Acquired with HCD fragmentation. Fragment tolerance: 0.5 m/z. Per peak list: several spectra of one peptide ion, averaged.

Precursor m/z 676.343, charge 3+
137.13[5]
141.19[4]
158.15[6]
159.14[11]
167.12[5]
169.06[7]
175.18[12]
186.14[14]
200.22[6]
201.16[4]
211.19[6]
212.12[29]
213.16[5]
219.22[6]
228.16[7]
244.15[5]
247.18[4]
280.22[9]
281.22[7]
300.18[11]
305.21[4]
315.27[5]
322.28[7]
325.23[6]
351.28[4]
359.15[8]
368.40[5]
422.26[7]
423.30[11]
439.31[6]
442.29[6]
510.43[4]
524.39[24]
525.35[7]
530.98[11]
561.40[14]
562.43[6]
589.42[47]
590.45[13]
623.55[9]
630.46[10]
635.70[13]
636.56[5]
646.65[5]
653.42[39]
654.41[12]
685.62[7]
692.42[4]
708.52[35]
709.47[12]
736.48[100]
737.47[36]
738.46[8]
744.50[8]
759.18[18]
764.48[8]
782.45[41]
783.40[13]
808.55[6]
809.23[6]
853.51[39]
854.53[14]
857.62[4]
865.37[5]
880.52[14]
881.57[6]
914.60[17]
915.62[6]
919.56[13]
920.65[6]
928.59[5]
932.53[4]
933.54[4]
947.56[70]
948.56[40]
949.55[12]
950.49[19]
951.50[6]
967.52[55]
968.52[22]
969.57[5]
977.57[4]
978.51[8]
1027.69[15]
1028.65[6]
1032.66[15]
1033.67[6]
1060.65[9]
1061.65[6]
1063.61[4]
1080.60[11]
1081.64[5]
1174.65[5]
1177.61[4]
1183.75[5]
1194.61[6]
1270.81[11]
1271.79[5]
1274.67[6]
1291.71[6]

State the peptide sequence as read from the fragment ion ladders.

With a charge of 3+, the precursor at m/z 676.343 amounts to 2026.007 Da as a neutral molecule.

y ladder from the C-terminus, baseline water + proton = 19.018:
y1 175.18: +156.16 = R
y2 322.28: +147.10 = F
y3 423.30: +101.02 = T
y4 524.39: +101.09 = T
y5 653.42: +129.03 = E
y6 782.45: +129.03 = E
y7 853.51: +71.06 = A
y8 967.52: +114.01 = N
y9 1080.60: +113.08 = L/I
y10 1194.61: +114.01 = N
y11 1291.71: +97.10 = P
MH+ minus the last y ion: 735.30 = a stretch of undetermined residues

b ions read from the N-terminal end; the starting point is a proton (1.007):
b 442.29: +441.28 = a stretch of undetermined residues
b 589.42: +147.13 = F
b 736.48: +147.06 = F
b 947.56: +211.08 = a gap consistent with N + P
b 1060.65: +113.09 = L/I
b 1174.65: +114.00 = N

That gives [441.28]FFPNLNAEETTFR; these steps do not settle the rest. Mass does not tell L from I, so L stands for either.

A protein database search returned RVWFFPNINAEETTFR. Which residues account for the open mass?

441.28: RVW, 441.249 by calculation
Calculated mass 2026.006 Da; observed 2026.007 Da.

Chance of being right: 0.99
Peak annotations:
- 158.15: y(1)-NH3
- 159.14: imm W
- 175.18: y(1)
- 212.12: y(3)++
- 305.21: y(2)-NH3
- 322.28: y(2)
- 423.30: y(3)
- 442.29: b(3)
- 524.39: y(4)
- 525.35: y(4) M+1
- 530.98: b(8)++
- 561.40: a(4)
- 589.42: b(4)
- 590.45: b(4) M+1
- 623.55: b(10)++
- 646.65: y(11)++
- 653.42: y(5)
- 654.41: y(5) M+1
- 708.52: a(5)
- 736.48: b(5)
- 737.47: b(5) M+1
- 764.48: y(6)-H2O
- 782.45: y(6)
- 783.40: y(6) M+1
- 853.51: y(7)
- 854.53: y(7) M+1
- 919.56: a(7)
- 947.56: b(7)
- 948.56: b(7) M+1
- 950.49: y(8)-NH3
- 951.50: y(8)-NH3 M+1
- 967.52: y(8)
- 968.52: y(8) M+1
- 1060.65: b(8)
- 1061.65: b(8) M+1
- 1063.61: y(9)-NH3
- 1080.60: y(9)
- 1081.64: y(9) M+1
- 1174.65: b(9)
- 1177.61: y(10)-NH3
- 1194.61: y(10)
- 1274.67: y(11)-NH3
- 1291.71: y(11)